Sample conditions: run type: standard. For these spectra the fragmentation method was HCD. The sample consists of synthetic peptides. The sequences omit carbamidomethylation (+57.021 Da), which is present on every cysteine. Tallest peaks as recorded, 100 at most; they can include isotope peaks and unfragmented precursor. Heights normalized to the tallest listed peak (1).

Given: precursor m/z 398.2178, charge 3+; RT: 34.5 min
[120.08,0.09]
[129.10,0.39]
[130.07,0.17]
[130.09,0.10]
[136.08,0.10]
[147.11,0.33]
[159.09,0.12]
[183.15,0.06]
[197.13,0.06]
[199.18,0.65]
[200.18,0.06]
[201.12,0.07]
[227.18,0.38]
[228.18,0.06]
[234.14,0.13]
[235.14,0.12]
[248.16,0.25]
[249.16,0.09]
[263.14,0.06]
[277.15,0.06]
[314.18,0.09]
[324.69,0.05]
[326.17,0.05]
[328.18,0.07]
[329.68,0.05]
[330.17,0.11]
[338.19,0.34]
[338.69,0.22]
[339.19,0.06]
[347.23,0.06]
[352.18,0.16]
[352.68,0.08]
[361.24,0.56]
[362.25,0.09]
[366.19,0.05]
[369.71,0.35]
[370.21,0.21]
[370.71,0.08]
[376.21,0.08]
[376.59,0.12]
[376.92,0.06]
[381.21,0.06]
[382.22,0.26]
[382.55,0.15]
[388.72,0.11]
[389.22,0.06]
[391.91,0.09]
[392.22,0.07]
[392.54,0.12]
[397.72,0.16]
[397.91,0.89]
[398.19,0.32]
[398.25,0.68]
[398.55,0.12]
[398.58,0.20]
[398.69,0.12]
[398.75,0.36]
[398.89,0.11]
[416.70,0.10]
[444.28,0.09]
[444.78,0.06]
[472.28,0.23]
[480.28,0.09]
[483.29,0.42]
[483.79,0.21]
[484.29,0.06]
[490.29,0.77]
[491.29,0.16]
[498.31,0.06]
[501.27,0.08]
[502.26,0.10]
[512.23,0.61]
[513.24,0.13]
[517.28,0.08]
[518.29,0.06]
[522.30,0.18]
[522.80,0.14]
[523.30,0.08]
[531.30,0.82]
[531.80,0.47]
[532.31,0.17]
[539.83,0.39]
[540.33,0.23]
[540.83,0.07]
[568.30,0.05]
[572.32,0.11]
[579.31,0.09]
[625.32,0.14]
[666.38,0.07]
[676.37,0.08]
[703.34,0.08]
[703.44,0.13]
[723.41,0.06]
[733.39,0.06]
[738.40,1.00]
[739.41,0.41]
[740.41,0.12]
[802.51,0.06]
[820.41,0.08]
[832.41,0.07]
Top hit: MKLSGWELTK
Confidence in the match: confident
Other candidates: -
PTMs: none | Chemical formula: C54H89N13O15S | Precursor mass error: -0.5 ppm | Intensity explained: 32% | Bonds covered: 8 of 9 | Measured neutral mass: 1191.632 Da | Order not shown by the fragments: K2-L3
Labelled peaks: 129.10 (y1-H2O), 130.09 (y1-NH3), 147.11 (y1), 159.09 (W immonium), 248.16 (y2), 249.16 (y2 isotope), 329.68 (y5-H2O++), 330.17 (y5-NH3++), 352.18 (b6++), 352.68 (b6++ isotope), 361.24 (y3), 362.25 (y3 isotope), 392.22 (p-H2O+++), 392.54 (p-NH3+++), 416.70 (b7++), 472.28 (y4-H2O), 490.29 (y4), 491.29 (y4 isotope), 517.28 (b5), 522.30 (y9-H2O++), 522.80 (y9-H2O++ isotope), 523.30 (y9-H2O++ 2nd isotope), 531.30 (y9++), 531.80 (y9++ isotope), 532.31 (y9++ 2nd isotope), 676.37 (y5), 733.39 (y6), 820.41 (y7), 832.41 (b7)